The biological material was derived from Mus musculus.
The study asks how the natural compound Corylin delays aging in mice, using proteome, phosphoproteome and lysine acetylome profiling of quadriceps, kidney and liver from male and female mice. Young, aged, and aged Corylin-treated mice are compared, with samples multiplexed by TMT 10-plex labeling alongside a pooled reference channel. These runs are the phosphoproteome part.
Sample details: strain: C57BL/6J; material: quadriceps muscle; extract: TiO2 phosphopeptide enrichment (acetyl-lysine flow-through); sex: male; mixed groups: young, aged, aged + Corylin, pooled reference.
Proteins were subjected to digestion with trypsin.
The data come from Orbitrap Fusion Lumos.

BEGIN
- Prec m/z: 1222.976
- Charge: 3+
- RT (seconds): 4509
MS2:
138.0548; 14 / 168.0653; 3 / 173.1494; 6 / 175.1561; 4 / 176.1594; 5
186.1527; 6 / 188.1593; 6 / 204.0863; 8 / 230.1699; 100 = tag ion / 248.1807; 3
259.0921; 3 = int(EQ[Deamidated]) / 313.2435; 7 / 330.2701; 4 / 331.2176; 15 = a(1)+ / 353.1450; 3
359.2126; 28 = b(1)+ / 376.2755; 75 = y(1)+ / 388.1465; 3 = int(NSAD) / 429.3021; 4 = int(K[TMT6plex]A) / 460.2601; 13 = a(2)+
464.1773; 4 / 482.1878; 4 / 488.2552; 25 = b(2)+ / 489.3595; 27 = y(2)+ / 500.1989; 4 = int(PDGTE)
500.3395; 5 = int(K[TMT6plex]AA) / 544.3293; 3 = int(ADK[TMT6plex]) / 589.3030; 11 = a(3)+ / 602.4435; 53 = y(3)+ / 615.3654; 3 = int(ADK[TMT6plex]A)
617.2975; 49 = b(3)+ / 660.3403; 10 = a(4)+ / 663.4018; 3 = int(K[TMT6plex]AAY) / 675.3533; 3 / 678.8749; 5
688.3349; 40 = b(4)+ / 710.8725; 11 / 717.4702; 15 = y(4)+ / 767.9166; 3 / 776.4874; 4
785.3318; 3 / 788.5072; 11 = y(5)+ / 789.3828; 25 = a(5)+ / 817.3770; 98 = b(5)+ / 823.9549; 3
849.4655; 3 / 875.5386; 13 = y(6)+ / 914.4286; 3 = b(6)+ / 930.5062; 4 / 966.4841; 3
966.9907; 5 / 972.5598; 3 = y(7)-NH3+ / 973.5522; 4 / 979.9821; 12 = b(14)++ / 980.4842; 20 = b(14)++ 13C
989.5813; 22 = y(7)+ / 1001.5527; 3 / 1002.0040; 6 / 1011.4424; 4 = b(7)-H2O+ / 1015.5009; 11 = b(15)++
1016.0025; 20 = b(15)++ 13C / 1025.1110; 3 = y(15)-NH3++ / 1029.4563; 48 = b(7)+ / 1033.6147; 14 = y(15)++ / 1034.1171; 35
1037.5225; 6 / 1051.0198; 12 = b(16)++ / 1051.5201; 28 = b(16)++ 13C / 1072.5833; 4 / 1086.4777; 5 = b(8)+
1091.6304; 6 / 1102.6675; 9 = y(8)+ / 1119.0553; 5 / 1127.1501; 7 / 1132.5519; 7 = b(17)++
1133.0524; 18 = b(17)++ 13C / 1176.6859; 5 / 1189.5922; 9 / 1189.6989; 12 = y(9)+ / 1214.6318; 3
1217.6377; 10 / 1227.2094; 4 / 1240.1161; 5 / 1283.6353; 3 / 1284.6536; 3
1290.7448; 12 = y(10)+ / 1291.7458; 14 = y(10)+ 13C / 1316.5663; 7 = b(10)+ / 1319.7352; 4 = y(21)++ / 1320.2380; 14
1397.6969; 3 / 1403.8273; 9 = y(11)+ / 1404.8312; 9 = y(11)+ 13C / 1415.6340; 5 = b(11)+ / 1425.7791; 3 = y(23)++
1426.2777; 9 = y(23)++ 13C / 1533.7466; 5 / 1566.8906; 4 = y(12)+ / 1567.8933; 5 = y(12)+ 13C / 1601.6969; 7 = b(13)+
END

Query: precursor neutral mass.
Applying (m/z − 1.00728) × 3 yields 3665.906 Da.

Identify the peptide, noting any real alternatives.
#1 [TMT6plex]-EEQ[Deamidated]AEPDGTEVADK[TMT6plex]AAYLTSLNSADLLK[TMT6plex] [99%]

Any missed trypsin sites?
1, on the C-terminal side of K14.